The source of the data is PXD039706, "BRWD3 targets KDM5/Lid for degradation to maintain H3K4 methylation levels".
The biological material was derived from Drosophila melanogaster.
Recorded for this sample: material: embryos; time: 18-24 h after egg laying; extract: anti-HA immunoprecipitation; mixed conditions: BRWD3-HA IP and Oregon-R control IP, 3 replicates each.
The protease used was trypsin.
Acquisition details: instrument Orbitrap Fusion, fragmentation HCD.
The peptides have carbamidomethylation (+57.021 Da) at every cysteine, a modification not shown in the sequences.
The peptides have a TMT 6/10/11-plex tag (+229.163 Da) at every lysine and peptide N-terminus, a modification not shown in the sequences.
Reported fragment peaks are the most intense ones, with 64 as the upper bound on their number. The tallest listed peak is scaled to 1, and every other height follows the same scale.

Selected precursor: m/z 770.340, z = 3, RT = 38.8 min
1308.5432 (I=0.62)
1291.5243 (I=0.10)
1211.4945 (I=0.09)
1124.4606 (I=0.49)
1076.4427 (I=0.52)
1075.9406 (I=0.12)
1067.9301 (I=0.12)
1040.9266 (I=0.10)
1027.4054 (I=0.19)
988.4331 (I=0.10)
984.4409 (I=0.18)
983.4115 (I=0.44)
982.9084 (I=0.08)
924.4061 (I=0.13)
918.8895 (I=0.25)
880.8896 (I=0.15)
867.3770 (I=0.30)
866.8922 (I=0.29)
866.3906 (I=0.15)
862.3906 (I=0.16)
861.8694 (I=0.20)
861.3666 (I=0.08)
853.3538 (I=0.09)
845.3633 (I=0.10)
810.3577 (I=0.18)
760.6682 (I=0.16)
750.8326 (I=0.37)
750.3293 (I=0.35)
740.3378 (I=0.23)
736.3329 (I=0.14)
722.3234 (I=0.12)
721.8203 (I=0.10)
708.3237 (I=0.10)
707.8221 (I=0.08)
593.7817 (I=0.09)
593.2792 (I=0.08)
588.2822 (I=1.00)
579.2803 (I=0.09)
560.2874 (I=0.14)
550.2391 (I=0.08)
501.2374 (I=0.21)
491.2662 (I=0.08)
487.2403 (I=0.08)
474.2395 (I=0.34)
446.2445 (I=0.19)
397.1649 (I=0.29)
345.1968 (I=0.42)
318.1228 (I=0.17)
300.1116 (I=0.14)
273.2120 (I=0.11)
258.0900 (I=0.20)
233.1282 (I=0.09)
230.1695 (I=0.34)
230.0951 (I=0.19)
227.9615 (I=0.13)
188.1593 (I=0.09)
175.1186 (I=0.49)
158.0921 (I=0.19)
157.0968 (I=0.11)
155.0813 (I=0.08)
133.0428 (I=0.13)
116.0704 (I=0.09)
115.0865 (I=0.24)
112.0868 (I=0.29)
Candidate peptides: {"DENPCRPSPCGPYSQCR": "confident, 99%"}
Elemental formula: C90[13C]4H146N29[15N]O32S3 | Theoretical neutral mass: 2307.9986 Da | Bonds covered: 12 of 16 | Taxon: Drosophila melanogaster | Measured neutral mass: 2307.998 Da | Stretches of unproven order: P4-C5, P12-Y13, S14-C16
Labelled peaks:
1308.5432 (I=0.62) <y(11)+>
1291.5243 (I=0.10) <y(11)-NH3+>
1211.4945 (I=0.09) <y(10)+>
1124.4606 (I=0.49) <y(9)+>
1076.4427 (I=0.52) <none>
1075.9406 (I=0.12) <none>
1067.9301 (I=0.12) <none>
1040.9266 (I=0.10) <none>
1027.4054 (I=0.19) <y(8)+>
988.4331 (I=0.10) <none>
984.4409 (I=0.18) <b(6)-NH3+>
983.4115 (I=0.44) <none>
982.9084 (I=0.08) <y(16)++>
924.4061 (I=0.13) <none>
918.8895 (I=0.25) <none>
880.8896 (I=0.15) <none>
867.3770 (I=0.30) <y(7)+>
866.8922 (I=0.29) <none>
866.3906 (I=0.15) <none>
862.3906 (I=0.16) <none>
861.8694 (I=0.20) <none>
861.3666 (I=0.08) <y(14)++>
853.3538 (I=0.09) <none>
845.3633 (I=0.10) <b(5)+>
810.3577 (I=0.18) <y(6)+>
760.6682 (I=0.16) <none>
750.8326 (I=0.37) <b(11)++ isotope>
750.3293 (I=0.35) <b(11)++>
740.3378 (I=0.23) <none>
736.3329 (I=0.14) <none>
722.3234 (I=0.12) <b(10)++ isotope>
721.8203 (I=0.10) <b(10)++>
708.3237 (I=0.10) <none>
707.8221 (I=0.08) <none>
593.7817 (I=0.09) <b(8)++ isotope>
593.2792 (I=0.08) <b(8)++>
588.2822 (I=1.00) <b(3)+>
579.2803 (I=0.09) <none>
560.2874 (I=0.14) <a(3)+>
550.2391 (I=0.08) <y(4)+>
501.2374 (I=0.21) <b(6)++>
491.2662 (I=0.08) <none>
487.2403 (I=0.08) <none>
474.2395 (I=0.34) <b(2)+>
446.2445 (I=0.19) <a(2)+>
397.1649 (I=0.29) <y(6)-NH3++>
345.1968 (I=0.42) <b(1)+>
318.1228 (I=0.17) <y(2)-NH3+>
300.1116 (I=0.14) <none>
273.2120 (I=0.11) <none>
258.0900 (I=0.20) <int. PC>
233.1282 (I=0.09) <none>
230.1695 (I=0.34) <whole tag>
230.0951 (I=0.19) <int. PC-CO>
227.9615 (I=0.13) <none>
188.1593 (I=0.09) <none>
175.1186 (I=0.49) <y(1)+>
158.0921 (I=0.19) <y(1)-NH3+>
157.0968 (I=0.11) <none>
155.0813 (I=0.08) <int. GP>
133.0428 (I=0.13) <immonium C(cam)>
116.0704 (I=0.09) <none>
115.0865 (I=0.24) <none>
112.0868 (I=0.29) <immonium R-NH3>